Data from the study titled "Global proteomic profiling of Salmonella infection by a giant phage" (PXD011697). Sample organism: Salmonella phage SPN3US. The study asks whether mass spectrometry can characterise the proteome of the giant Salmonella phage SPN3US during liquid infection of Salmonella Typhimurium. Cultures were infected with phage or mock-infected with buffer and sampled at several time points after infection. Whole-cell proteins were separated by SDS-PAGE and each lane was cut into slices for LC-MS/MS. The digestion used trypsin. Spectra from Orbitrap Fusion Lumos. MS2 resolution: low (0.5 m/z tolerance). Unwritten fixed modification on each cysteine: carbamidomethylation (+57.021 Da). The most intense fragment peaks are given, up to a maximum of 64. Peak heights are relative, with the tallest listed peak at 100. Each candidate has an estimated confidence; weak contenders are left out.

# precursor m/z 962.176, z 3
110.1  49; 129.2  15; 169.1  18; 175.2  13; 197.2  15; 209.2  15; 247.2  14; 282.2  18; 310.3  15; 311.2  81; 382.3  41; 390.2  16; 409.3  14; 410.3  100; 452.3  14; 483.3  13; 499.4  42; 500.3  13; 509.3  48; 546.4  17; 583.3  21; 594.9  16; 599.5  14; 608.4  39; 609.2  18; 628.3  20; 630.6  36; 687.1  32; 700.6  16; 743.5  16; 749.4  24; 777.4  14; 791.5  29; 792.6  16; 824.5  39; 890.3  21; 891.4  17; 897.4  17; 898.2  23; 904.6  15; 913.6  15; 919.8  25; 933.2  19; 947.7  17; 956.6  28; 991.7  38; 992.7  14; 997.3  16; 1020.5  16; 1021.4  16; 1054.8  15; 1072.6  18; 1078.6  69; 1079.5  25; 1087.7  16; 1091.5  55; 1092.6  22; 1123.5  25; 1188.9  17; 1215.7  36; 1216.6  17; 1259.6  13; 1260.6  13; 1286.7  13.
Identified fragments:
ion	m/z
imm(H)	110.1
b_3+	311.2
a_4+	382.3
b_4+	410.3
y_4+	499.4
y_4+ 13C	500.3
b_5+	509.3
b_10++	546.4
b_11++	594.9
y_10++	608.4
y_5+	628.3
b_12++	630.6
b_13++	687.1
y_12++	700.6
b_14++	743.5
a_7+ or y_20+++	749.4
b_7+	777.4
y_6+	791.5
y_6+ 13C	792.6
y_16++	897.4
y_17++	933.2
b_18++	947.7
precursor-H2O+++	956.6
y_8+	991.7
y_8+ 13C	992.7
y_18++	997.3
b_9+	1020.5
y_19++	1054.8
y_9+	1078.6
y_9+ 13C	1079.5
b_10+	1091.5
b_10+ 13C	1092.6
y_20++	1123.5
y_21++	1188.9
y_10+	1215.7
y_10+ 13C	1216.6
b_12+	1259.6
b_12+ 13C	1260.6
y_11+	1286.7
Putative IDs:
1. (-17.03)-QAQVVMHDQAPALIIAHSTVYEPVRK: 99%
PTMs: cyclisation to pyroglutamate on the N-terminus; Chemical formula: C129H206N36O37S; Matched intensity: 72%; Backbone bonds with an ion: 19 of 25; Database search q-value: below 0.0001; Order taken from the database: Q1-Q3, T19-V20, P23-K26